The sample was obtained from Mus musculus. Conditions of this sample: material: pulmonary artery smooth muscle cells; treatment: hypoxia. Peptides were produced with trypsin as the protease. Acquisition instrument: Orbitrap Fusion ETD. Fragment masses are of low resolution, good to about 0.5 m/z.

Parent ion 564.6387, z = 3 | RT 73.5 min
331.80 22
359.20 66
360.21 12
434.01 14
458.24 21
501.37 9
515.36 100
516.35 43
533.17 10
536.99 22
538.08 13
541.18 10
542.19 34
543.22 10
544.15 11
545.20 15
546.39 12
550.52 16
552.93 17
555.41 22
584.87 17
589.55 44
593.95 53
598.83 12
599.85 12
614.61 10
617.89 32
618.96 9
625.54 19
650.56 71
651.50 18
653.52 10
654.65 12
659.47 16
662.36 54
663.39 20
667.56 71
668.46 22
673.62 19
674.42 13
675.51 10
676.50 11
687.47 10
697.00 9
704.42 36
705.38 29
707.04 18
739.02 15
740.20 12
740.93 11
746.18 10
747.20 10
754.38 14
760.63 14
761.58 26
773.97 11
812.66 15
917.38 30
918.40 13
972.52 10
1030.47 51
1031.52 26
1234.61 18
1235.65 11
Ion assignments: 331.80: y6++, 359.20: y3, 360.21: y3 M+1, 458.24: y4, 515.36: y5, 516.35: y5 M+1, 589.55: b10++, 617.89: b11++, 662.36: y6, 663.39: y6 M+1, 667.56: b12++, 707.04: b13-H2O++, 754.38: b7, 917.38: b8, 918.40: b8 M+1, 1030.47: b9, 1031.52: b9 M+1, 1234.61: b11, 1235.65: b11 M+1
Proposed peptide: LVEPVTDYLFGVPSR, probability 0.99
Chemical formula: C79H122N18O23
Precursor mass error: +0.7 ppm
Matched intensity: 46%
Protein's organism: Mus musculus
Stretches of unproven order: L1-D7, P13-R15